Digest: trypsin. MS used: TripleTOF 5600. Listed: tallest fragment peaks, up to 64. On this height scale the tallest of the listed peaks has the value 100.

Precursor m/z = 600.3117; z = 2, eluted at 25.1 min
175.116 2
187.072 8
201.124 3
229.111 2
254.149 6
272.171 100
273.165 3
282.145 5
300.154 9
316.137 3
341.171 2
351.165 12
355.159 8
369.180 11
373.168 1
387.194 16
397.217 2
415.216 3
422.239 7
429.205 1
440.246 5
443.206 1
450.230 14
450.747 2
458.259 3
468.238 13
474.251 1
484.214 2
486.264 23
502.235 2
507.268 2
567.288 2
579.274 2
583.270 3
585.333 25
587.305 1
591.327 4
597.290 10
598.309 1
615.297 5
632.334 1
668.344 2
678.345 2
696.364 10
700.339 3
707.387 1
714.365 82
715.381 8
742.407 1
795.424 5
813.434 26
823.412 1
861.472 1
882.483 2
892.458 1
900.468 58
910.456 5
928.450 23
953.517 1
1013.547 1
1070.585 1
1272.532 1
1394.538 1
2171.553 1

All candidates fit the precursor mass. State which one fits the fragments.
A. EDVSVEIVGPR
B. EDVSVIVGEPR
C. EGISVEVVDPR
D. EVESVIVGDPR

C fits best. Per candidate, the matched b and y ions number 4 for A, 5 for B, 16 for C and 8 for D.

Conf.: 99%
Assigned peaks:
175.116	y1
187.072	b2
201.124	int(IS)
272.171	y2
282.145	b3-H2O
300.154	b3
369.180	b4-H2O
387.194	b4
415.216	int(SVEV)
443.206	int(EVVD)
450.747	y8++
458.259	a5
468.238	b5-H2O
486.264	b5
507.268	y9++
585.333	y5
587.305	a6
591.327	prec-H2O++
597.290	b6-H2O
615.297	b6
696.364	b7-H2O
714.365	b7
795.424	b8-H2O
813.434	b8
882.483	y8-H2O
900.468	y8
910.456	b9-H2O
928.450	b9
1013.547	y9
1070.585	y10